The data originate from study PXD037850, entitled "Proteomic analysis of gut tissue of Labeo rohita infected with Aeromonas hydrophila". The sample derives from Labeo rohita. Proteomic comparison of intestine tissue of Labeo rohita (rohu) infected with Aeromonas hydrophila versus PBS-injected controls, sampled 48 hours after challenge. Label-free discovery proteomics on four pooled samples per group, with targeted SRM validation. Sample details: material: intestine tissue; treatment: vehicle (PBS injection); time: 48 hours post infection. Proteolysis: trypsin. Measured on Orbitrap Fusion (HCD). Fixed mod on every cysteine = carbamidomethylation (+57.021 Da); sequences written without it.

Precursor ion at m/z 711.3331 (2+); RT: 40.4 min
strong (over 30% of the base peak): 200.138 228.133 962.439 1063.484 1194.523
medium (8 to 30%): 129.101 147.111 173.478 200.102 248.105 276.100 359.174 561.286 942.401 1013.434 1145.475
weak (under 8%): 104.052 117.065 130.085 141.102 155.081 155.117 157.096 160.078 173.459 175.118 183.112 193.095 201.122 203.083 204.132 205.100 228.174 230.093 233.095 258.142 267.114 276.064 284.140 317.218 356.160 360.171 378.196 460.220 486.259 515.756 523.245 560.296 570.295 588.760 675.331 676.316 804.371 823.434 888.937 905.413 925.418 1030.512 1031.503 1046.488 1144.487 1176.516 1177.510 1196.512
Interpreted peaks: 147.111 (y1); 317.218 (y3); 560.296 (y5); 675.331 (y6); 804.371 (y7); 905.413 (y8); 962.439 (y9); 1063.484 (y10); 1194.523 (y11); 228.133 (b2); 359.174 (b3); 460.220 (b4); 129.101 (y1-H2O); 130.085 (y1-NH3); 523.245 (y10-H2O++); 1176.516 (y11-H2O); 1177.510 (y11-NH3); 588.760 (y11-H2O++); 200.138 (a2); 205.100 (internal MT-CO); 233.095 (internal MT); 104.052 (imm(M))
Candidates:
* NIMTGTEDNEAVK, confident
Molecular formula: C57H96N16O24S | Theoretical neutral mass: 1420.6504 Da | Precursor mass error: +0.9 ppm | Cleavages seen: 9 of 12